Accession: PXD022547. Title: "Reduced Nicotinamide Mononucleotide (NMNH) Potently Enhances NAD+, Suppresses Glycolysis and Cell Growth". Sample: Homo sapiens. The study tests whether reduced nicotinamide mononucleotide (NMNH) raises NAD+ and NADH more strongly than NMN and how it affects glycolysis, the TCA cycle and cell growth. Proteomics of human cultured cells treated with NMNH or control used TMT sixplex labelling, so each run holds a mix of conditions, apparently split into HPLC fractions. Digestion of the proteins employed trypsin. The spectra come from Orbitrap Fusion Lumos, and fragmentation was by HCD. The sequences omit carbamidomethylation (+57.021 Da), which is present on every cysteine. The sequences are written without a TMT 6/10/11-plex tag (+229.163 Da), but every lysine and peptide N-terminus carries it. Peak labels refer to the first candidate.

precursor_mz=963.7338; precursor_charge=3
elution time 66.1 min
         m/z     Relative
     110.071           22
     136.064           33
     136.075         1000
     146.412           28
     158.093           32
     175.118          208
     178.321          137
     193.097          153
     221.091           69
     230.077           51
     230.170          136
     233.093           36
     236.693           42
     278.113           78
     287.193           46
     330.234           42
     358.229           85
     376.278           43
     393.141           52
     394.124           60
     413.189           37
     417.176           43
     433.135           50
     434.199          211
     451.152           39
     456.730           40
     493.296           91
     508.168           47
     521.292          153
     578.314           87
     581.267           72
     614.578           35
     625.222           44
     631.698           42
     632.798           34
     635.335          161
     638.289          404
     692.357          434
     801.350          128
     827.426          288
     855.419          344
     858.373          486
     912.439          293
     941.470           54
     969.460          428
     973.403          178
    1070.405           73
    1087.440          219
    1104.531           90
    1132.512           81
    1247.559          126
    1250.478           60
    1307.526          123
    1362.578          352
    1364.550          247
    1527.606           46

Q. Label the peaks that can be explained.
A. 136.075 immonium Y; 158.093 y1-NH3; 175.118 y1; 193.097 internal YG-CO; 221.091 internal YG; 230.077 internal ND; 230.170 whole tag; 278.113 internal YN; 287.193 b1; 330.234 a2; 358.229 b2; 393.141 internal YND; 394.124 internal YDD; 417.176 y4-NH3; 434.199 y4; 493.296 a3; 521.292 b3; 578.314 b4; 581.267 y5; 635.335 b5; 638.289 y6; 692.357 b6; 801.350 y7; 827.426 a7; 855.419 b7; 858.373 y8; 912.439 b8; 941.470 a9; 969.460 b9; 973.403 y9; 1087.440 y10; 1247.559 b11; 1307.526 y12; 1362.578 b12; 1364.550 y13; 1527.606 y14

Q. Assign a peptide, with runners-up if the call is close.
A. GAYGGGYGGYDDYGGYNDGYGFGSDR
Match confidence: firm, 99%
Could also be: none in contention

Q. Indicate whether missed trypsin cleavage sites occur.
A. None present.

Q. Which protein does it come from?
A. Heterogeneous nuclear ribonucleoprotein H2 (HNRNPH2, P55795), residues 234 to 259.

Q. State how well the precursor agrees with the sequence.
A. The calculated m/z comes out at 963.7336, for an error of +0.2 ppm.